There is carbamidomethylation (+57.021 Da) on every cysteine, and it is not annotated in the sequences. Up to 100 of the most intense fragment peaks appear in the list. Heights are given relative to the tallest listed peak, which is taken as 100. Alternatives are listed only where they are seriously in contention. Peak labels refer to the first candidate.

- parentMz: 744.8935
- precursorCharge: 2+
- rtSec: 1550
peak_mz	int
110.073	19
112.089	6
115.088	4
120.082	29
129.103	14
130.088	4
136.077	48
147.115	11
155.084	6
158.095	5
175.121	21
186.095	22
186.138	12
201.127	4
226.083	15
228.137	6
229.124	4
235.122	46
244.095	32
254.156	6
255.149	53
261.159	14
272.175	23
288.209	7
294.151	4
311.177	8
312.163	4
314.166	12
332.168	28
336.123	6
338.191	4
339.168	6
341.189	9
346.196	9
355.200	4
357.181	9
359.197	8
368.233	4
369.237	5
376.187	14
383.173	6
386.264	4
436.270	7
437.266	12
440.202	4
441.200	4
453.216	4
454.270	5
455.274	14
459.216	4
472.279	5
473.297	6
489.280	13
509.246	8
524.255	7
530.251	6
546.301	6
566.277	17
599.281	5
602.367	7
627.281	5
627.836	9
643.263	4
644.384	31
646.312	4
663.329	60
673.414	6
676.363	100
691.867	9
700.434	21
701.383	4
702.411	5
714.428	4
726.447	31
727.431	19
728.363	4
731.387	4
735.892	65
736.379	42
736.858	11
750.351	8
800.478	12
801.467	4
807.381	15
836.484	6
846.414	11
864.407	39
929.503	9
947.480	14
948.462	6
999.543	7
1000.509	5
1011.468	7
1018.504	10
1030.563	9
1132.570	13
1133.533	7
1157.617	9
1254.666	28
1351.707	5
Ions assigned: y1 +R at 175.121, y2 +L at 288.209, y5 +VSQ at 602.367, y6 +A at 673.414, y7 +Y at 836.484, y8 +Y at 999.543, y10 +SA at 1157.617, y11 +P at 1254.666, y11^2+ at 627.836, y12 +P at 1351.707, y12^2+ at 676.363, b2 +HP at 235.122, y1-17 at 158.095, b3-18 at 314.166, p-18^2+ at 735.892, p-17^2+ at 736.379, H immonium at 110.073, R-17 immonium at 112.089, Y immonium at 136.077
Likeliest peptide: HPPSAYYAVSQLR - 0.99
PTMs: none
Matched intensity: 33%
Backbone bonds with an ion: 9 of 12
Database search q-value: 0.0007
From protein: Laminin subunit beta-3 (LAMB3, Q13751)
Location: 233-245
Peptide ends: one end was not made by the enzyme
Residues the ladder does not order: S4-A5, V9-Q11

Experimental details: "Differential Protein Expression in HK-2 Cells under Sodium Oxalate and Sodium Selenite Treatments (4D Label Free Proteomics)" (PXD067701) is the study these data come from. The sample derives from Homo sapiens. Sample details: strain: HK-2; material: cells. The peptides result from digestion with trypsin. Which instrument and fragmentation? Q Exactive and HCD.